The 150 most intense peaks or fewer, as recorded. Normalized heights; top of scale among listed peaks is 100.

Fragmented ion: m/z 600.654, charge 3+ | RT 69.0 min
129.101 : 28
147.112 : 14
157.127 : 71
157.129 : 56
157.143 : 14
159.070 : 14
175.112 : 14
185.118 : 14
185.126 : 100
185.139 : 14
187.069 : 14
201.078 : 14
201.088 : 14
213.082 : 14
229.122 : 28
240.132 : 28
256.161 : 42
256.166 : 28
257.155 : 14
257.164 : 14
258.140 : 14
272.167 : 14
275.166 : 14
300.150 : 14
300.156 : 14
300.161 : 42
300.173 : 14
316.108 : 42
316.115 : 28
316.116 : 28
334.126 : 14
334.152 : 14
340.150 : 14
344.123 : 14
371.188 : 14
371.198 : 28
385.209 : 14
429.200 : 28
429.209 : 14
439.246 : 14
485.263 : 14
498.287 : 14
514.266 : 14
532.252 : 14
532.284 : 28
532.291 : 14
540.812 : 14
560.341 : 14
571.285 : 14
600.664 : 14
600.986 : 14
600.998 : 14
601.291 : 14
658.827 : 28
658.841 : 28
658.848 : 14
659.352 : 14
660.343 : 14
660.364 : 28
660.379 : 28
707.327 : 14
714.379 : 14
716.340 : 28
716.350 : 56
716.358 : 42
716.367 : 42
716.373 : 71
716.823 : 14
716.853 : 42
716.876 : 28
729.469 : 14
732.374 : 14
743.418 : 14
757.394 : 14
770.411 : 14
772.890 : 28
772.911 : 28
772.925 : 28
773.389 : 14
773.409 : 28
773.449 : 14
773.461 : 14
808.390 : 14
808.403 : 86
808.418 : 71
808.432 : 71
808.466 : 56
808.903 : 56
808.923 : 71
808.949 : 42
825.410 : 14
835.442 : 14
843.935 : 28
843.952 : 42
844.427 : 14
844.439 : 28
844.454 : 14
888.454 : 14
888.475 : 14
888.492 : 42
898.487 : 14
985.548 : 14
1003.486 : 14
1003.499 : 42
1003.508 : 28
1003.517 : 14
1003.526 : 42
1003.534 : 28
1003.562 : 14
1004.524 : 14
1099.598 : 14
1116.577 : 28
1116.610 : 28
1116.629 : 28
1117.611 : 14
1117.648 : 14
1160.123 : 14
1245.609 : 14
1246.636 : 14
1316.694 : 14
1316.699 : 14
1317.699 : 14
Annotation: 129.10 y1-H2O; 147.11 y1; 185.13 b2; 256.17 b3; 258.14 y2-NH3; 275.17 y2; 300.16 internal-ALD; 316.12 internal-DAE; 514.27 y4-H2O; 658.84 y11^2; 660.36 y5; 716.35 y12^2; 772.89 y13^2; 773.39 y13^2+i; 773.45 y6; 808.42 y14^2; 843.94 y15^2; 844.44 y15^2+i; 888.48 y7; 1003.51 y8; 1116.58 y9; 1245.61 y10
Call: LAALDAELDDLKEQQK
Posterior probability: 0.99
Monoisotopic mass: 1798.9313 Da
Share of listed intensity explained: 21%
Source protein: Clp R domain-containing protein (CHLRE_02g090850v5, A0A2K3E193)
Residues: 541-556
Taxon: Chlamydomonas reinhardtii
Precursor neutral mass: 1798.940 Da

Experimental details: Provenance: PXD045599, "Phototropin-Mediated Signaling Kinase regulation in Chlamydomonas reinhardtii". The sample was taken from Chlamydomonas reinhardtii. For digestion, trypsin was used. Mass spectrometer: TripleTOF 5600.